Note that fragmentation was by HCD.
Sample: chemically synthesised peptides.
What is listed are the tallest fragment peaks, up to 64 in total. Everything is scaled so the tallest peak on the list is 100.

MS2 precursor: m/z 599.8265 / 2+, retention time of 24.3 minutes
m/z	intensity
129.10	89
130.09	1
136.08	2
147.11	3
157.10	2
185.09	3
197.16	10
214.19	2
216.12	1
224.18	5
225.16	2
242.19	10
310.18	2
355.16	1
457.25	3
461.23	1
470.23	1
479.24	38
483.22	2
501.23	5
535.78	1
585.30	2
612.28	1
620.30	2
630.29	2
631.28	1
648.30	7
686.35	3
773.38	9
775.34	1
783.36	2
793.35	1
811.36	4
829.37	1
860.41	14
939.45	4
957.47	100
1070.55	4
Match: KIPSSTQFYK, probability 99%
Precursor mass error: -0.8 ppm | Share of listed intensity explained: 91% | Backbone bonds with an ion: 9 of 9 | Measured neutral mass: 1197.638 Da | Order not fixed by the main ion series: none
Peak annotations: 129.10 (y1-H2O) | 130.09 (y1-NH3) | 136.08 (immonium Y) | 147.11 (y1) | 157.10 (internal PS-CO) | 185.09 (internal PS) | 214.19 (a2) | 224.18 (b2-H2O) | 225.16 (b2-NH3) | 242.19 (b2) | 310.18 (y2) | 457.25 (y3) | 470.23 (y8-H2O^2) | 479.24 (y8^2) | 501.23 (internal PSSTQ) | 535.78 (y9^2) | 585.30 (y4) | 648.30 (internal PSSTQF) | 686.35 (y5) | 773.38 (y6) | 860.41 (y7) | 939.45 (y8-H2O) | 957.47 (y8) | 1070.55 (y9)